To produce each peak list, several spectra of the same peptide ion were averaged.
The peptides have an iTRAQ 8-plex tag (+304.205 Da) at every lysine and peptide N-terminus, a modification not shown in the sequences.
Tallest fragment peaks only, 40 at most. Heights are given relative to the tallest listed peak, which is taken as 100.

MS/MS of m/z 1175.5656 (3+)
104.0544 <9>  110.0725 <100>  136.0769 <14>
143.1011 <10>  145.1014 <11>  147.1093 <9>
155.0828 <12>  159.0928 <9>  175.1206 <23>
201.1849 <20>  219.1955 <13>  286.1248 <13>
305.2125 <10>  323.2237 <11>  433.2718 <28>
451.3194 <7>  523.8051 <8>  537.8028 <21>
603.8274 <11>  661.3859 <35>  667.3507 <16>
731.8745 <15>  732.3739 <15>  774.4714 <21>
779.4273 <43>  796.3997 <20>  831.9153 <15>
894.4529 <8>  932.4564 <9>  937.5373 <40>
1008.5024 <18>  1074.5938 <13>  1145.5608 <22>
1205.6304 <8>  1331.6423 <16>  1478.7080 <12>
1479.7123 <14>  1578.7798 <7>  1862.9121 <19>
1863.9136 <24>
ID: QLDLYHMQEEAPGMVFWHNDGWTIFR
Probability: 0.99
Runners-up: n/a
Modifications: only the fixed ones; Calculated monoisotopic mass: 3523.6749 Da; Order taken from the database: L2-D3, P12-V15, G21-F25
Ion assignments:
  110.0725 imm. H
  779.4273 y6
  937.5373 b5
  661.3859 b3
  433.2718 b1
  1863.9136 y15+i
  175.1206 y1
  1145.5608 y9
  537.8028 b6^2
  774.4714 b4
  796.3997 b10^2
  1862.9121 y15
  1008.5024 y8
  667.3507 b8^2
  1331.6423 y10
  732.3739 b9^2+i
  731.8745 b9^2
  831.9153 b11^2
  1479.7123 y11+i
  136.0769 imm. Y
  1074.5938 b6
  286.1248 int. PGM
  1478.7080 y11
  155.0828 int. PG
  305.2125 cleaved tag
  159.0928 imm. W
  104.0544 imm. M
  894.4529 y7
  1205.6304 b7

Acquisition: This one is from Escherichia coli. Fragmented by HCD.